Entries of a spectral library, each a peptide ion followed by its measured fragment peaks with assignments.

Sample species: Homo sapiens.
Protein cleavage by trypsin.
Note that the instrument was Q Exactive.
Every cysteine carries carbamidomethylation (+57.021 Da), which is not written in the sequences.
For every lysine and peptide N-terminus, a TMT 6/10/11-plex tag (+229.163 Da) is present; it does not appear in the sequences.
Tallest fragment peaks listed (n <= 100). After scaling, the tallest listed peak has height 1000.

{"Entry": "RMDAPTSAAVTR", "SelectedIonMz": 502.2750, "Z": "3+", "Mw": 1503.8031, "mz_values": [101.071, 104.053, 110.071, 112.087, 115.087, 116.071, 136.076, 143.118, 157.109, 158.093, 169.097, 171.113, 175.119, 176.160, 181.097, 186.153, 188.159, 199.108, 216.134, 230.114, 230.170, 241.130, 247.197, 250.118, 268.129, 273.213, 276.167, 286.152, 297.204, 313.149, 329.164, 331.161, 339.166, 344.250, 345.197, 357.178, 358.210, 367.229, 369.245, 375.236, 376.276, 386.272, 398.281, 400.219, 401.307, 410.203, 428.214, 431.246, 442.236, 446.272, 459.241, 472.746, 474.287, 475.213, 477.223, 480.762, 489.317, 492.264, 500.286, 513.334, 515.321, 517.273, 517.310, 529.784, 534.339, 560.355, 586.335, 590.317, 601.337, 604.342, 615.313, 629.337, 632.340, 645.316, 658.355, 660.417, 661.361, 686.351, 703.377, 705.390, 775.450, 784.434, 800.430, 802.443, 829.456, 846.492, 847.485, 848.451, 849.495, 873.481, 883.469, 901.478, 970.500, 988.510, 1031.550, 1041.538, 1059.547, 1102.586, 1119.542, 1130.585], "intensity_values": [13, 25, 70, 46, 24, 30, 15, 17, 13, 76, 13, 41, 239, 24, 24, 18, 22, 25, 14, 42, 247, 16, 28, 13, 21, 30, 48, 20, 22, 14, 15, 27, 27, 29, 57, 26, 23, 14, 70, 35, 85, 102, 94, 14, 24, 20, 33, 17, 16, 90, 28, 16, 13, 17, 19, 39, 89, 18, 43, 30, 15, 99, 94, 13, 48, 302, 20, 15, 16, 185, 266, 21, 1000, 14, 27, 24, 31, 143, 79, 141, 15, 15, 49, 122, 28, 22, 63, 21, 60, 169, 15, 46, 58, 118, 62, 33, 108, 41, 13, 78], "annotation": ["", "imm(M)", "", "imm(R-NH3)", "", "", "", "int(AV-CO)", "y1-H2O", "y1-NH3", "int(AP)", "int(AV)", "y1", "", "int(PT-H2O)", "", "", "int(PT)", "", "int(SAA)", "tag ion", "", "", "", "", "", "y2", "", "", "", "", "int(TSAA)", "", "", "", "int(APTS)", "y3-NH3", "", "", "y3", "", "b1", "", "", "", "", "int(PTSAA)", "", "b6-H2O 2+", "y4", "", "", "", "", "", "", "a2", "", "b2-NH3", "", "", "", "b2", "", "", "", "y6-H2O", "", "", "y6", "b3-NH3", "", "b3", "", "", "", "", "b4-NH3", "b4", "y7", "", "y8-H2O", "b5", "y8", "", "", "", "", "", "y9", "b6-H2O", "b6", "b7-H2O", "b7", "a8", "b8-H2O", "b8", "a9", "y11", "b9"]}
Reliability: confident, 99%